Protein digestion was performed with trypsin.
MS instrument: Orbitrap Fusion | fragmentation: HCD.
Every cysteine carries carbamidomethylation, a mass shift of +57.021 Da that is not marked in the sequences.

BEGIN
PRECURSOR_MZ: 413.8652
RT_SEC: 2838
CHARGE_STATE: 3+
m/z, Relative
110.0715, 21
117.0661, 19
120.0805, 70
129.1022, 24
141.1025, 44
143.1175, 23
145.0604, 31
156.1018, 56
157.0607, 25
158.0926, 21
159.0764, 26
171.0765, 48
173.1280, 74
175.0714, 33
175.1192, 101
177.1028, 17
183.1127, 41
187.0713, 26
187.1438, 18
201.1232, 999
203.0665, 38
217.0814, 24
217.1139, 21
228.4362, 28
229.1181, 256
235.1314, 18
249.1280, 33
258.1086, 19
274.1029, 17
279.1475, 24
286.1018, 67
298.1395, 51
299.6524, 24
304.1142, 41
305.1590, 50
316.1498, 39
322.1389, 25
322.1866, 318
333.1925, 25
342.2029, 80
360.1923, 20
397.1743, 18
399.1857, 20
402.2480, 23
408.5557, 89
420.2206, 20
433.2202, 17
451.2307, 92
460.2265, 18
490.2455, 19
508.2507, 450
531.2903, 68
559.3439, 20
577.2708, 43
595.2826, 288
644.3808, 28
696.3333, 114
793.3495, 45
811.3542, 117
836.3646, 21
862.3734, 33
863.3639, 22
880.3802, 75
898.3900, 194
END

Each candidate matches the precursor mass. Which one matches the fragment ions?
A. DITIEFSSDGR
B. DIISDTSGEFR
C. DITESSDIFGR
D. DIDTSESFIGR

Option: B; peptide: DIISDTSGEFR. The b and y ions that match come to 2 for A, 10 for B, 2 for C and 2 for D.

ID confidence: confident
Matched peaks: internal SG-28 117.0661; F immonium 120.0805; internal SG 145.0604; y1-17 158.0926; internal GE-28 159.0764; internal SD-28 175.0714; y1 175.1192; internal GE 187.0713; a2 201.1232; internal SD 203.0665; internal DT 217.0814; y3-18^2 217.1139; b2 229.1181; internal SGE 274.1029; internal SDT-18 286.1018; internal ISD-18 298.1395; internal SDT 304.1142; y2-17 305.1590; internal ISD 316.1498; y2 322.1866; b3 342.2029; y7-18^2 397.1743; y3-18 433.2202; y3 451.2307; y4-18 490.2455; y4 508.2507; y5-18 577.2708; y5 595.2826; y6 696.3333; y7-18 793.3495; y7 811.3542; y8-18 880.3802; y8 898.3900